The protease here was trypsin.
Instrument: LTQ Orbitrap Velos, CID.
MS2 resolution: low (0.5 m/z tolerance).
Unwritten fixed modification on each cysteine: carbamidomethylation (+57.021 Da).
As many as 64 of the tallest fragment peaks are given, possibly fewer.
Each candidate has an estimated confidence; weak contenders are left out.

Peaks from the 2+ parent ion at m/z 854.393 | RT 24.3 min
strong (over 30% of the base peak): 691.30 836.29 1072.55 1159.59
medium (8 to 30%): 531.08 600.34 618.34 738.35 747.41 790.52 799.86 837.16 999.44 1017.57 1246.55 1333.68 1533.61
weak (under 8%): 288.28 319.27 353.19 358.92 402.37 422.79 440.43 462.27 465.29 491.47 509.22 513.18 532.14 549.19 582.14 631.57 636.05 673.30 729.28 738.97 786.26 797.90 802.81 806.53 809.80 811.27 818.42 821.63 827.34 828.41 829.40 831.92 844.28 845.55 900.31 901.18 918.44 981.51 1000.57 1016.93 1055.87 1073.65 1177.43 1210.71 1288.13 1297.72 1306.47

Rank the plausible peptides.
LTCSSSPNAVCENIR
Probability: 0.99

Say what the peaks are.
{"y2+": 288.28, "y3+": 402.37, "b4+": 462.27, "y4+ or b5-H2O+": 531.08, "b5+": 549.19, "b6-H2O+": 618.34, "y5-H2O+": 673.30, "y5+": 691.30, "y13-H2O++": 738.35, "y13++": 747.41, "y6+": 790.52, "y14++": 797.90, "parent-H2O++": 845.55, "b9-H2O+": 900.31, "b9-H2O+ iso1": 901.18, "b9+": 918.44, "b10-H2O+": 999.44, "b10+": 1017.57, "y9+": 1072.55, "y9+ iso1": 1073.65, "y10+": 1159.59, "b11+": 1177.43, "y11+": 1246.55, "b12+": 1306.47, "y12+": 1333.68, "b14+": 1533.61}

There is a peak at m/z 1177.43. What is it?
For m/z 1177.43, the assignment is b11+: the first 11 residues (LTCSSSPNAVC), charge 1+.

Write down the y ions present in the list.
y2, y3, y5, y6, y9, y10, y11, y12, y13 and y14.

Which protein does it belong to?
galacturonan 1,4-alpha-galacturonidase (BN1708_009877, A0A0G4KLT6), residues 385 to 399; it is shared, with other genes numbering 5.

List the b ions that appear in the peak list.
b4, b5, b9, b10, b11, b12 and b14.